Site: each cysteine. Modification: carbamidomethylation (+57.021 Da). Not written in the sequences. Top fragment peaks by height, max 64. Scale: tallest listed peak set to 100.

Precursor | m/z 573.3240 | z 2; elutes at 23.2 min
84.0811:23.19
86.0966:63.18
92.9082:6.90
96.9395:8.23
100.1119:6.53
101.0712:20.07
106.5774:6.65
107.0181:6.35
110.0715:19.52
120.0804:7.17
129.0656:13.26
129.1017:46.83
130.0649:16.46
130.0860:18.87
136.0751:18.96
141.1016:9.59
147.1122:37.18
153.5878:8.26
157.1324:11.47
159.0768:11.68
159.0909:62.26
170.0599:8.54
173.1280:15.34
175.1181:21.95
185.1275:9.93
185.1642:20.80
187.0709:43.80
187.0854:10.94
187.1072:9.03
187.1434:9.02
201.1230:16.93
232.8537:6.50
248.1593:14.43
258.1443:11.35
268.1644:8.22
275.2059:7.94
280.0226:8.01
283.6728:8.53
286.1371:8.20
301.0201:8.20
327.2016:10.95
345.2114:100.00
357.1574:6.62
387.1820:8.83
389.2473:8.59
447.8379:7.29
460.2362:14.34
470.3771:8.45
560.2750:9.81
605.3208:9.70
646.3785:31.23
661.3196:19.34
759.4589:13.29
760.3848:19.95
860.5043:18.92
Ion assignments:
- imm(K-NH3), 84.0811
- imm(L/I), 86.0966
- y1-H2O, 129.1017
- y1-NH3, 130.0860
- y1, 147.1122
- a2, 159.0768
- b2, 187.0709
- a3, 258.1443
- y2, 275.2059
- b3, 286.1371
- b4, 387.1820
- y3, 389.2473
- y6, 646.3785
- y7, 759.4589
- y8, 860.5043
Peptide candidates:
  DAVTISGINKK - 90%
Modified residues: none | Calculated mass: 1144.6452 Da | Error: -10.2 ppm | Bonds covered: 7 of 10 | Protein match: Uncharacterized protein (NITMOv2_1731, A0A0K2GB05) | Position in protein: 195-205 | Species: Nitrospira moscoviensis | Precursor neutral mass: 1144.633 Da

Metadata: This sample is of Nitrospira moscoviensis origin. Recorded for this sample: run type: fraction series; strain: M-1; genome: NZ_CP011801.1; material: cells; medium: NOB mineral salts medium with nitrite; setting: membrane bioreactor, steady state; extract: soluble protein fraction, high pH reversed-phase fractionated; fraction: high pH fraction 3. Protease: trypsin. Spectrometer: Q Exactive.